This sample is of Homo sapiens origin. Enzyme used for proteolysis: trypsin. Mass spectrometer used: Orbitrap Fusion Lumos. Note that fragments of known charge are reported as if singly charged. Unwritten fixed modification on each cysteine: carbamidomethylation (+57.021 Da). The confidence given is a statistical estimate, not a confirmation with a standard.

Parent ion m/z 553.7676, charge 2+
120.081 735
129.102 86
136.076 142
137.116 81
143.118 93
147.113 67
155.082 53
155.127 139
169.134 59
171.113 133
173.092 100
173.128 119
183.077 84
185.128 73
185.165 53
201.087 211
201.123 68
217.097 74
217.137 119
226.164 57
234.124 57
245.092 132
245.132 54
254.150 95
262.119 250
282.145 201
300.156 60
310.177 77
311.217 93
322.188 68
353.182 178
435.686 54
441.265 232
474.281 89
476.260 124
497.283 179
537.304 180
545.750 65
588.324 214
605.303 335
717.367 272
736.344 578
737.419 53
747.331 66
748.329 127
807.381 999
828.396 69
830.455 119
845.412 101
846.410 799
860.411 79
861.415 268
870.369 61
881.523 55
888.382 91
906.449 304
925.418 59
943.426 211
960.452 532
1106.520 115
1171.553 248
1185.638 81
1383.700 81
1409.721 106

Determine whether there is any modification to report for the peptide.
Yes; a heavy SILAC label on K10.

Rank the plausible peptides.
EAVAMESYAK[+8.0142] (firm, 99%)

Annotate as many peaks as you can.
136.076 [immonium Y] | 137.116 [y1-18] | 155.127 [y1] | 173.092 [a2] | 183.077 [b2-18] | 201.087 [b2] | 226.164 [y2] | 282.145 [b3-18] | 300.156 [b3] | 353.182 [b4-18] | 476.260 [y4] | 605.303 [y5] | 736.344 [y6] | 807.381 [y7] | 906.449 [y8] | 960.452 [y9-17]

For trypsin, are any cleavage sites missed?
Zero missed sites.